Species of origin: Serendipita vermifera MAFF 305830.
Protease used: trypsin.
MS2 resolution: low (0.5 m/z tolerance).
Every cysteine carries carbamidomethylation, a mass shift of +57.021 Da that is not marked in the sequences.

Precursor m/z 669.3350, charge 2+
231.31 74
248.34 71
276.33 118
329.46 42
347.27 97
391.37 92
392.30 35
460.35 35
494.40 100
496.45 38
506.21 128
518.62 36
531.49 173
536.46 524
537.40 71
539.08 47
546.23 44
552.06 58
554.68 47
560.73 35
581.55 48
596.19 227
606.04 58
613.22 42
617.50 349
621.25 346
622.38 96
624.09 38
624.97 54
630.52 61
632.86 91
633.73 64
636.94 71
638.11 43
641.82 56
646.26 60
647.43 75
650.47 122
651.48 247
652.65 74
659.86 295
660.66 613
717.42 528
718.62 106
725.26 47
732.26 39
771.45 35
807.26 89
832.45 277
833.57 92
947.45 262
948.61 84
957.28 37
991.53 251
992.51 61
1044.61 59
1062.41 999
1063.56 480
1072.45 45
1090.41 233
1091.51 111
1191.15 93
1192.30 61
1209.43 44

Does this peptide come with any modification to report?
None.

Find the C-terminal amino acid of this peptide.
Lysine [K].

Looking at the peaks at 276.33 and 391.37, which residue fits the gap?
The gap is 115.04, which matches aspartate (D), residue mass 115.03.

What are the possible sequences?
FKDDDGEAIVTK - confident

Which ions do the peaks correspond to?
y3 (347.27) | y4 (460.35) | y5 (531.49) | y7 (717.42) | y8 (832.45) | y9 (947.45) | y10 (1062.41) | b2 (276.33) | b3 (391.37) | b4 (506.21) | b5 (621.25) | b7 (807.26) | b9 (991.53) | b10 (1090.41) | y10-H2O (1044.61) | b10-H2O (1072.45) | y11++ or b11++ (596.19) | parent-H2O++ (660.66) | b3 isotope (392.30) | b5 isotope (622.38) | y7 isotope (718.62) | y8 isotope (833.57) | y9 isotope (948.61) | b9 isotope (992.51) | y10 isotope (1063.56) | b10 isotope (1091.51)